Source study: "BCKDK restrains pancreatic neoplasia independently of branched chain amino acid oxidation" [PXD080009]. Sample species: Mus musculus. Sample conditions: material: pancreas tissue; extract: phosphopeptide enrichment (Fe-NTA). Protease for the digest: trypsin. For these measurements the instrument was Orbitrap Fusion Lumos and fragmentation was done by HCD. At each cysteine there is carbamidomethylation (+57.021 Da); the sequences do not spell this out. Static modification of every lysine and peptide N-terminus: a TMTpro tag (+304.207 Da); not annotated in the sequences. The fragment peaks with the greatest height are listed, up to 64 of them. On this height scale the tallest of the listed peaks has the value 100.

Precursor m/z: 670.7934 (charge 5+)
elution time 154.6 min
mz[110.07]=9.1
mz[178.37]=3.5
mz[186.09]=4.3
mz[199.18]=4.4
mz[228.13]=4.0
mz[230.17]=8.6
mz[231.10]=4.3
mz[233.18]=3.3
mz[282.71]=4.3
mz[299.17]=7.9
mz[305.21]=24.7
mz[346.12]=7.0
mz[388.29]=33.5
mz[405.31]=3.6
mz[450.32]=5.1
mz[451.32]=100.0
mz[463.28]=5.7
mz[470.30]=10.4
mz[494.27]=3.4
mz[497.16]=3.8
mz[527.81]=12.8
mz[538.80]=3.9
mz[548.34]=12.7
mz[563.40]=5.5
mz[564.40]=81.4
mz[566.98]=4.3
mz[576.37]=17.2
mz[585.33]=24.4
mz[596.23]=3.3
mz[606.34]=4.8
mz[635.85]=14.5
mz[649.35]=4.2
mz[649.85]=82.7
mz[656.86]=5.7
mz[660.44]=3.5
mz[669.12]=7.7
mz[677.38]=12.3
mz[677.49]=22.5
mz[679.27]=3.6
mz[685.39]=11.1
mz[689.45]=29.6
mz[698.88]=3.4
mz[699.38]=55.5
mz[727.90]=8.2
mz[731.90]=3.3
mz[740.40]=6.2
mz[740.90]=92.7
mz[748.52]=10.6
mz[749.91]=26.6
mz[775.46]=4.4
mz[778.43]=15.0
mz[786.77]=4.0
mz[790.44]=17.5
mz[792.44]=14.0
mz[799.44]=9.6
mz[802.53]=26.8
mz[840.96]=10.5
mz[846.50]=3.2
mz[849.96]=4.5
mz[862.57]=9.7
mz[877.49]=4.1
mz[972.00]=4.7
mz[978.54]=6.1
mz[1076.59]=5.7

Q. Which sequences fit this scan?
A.
* SALILHDDEVTVTEDKINALIK: 0.99

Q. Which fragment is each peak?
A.
110.07 immonium H
186.09 internal-NA
228.13 internal-IN
231.10 internal-TE
282.71 y_2++
299.17 internal-INA
305.21 intact tag
346.12 internal-TED
451.32 y_1
463.28 b_2
470.30 b_6++
497.16 internal-HDDE
527.81 b_7++
548.34 internal-DK
564.40 y_2
576.37 b_3
585.33 b_8++
649.85 b_9++
660.44 internal-KIN
677.38 internal-EDK
677.49 y_3
689.45 b_4
699.38 b_10++
740.90 b_11-H2O++
748.52 y_4
749.91 b_11++
775.46 internal-DKIN
778.43 internal-TEDK
790.44 b_12-H2O++
792.44 b_16+++
799.44 b_12++
802.53 b_5
840.96 b_13-H2O++
849.96 b_13++
862.57 y_5
972.00 b_15++

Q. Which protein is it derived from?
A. Large ribosomal subunit protein P1 (Rplp1, P47955), residues 12 to 33.

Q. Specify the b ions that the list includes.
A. b2, b3, b4, b5, b6, b7, b8, b9, b10, b11, b12, b13, b15 and b16.

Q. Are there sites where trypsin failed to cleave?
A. The enzyme failed to cut after K16, giving a count of 1.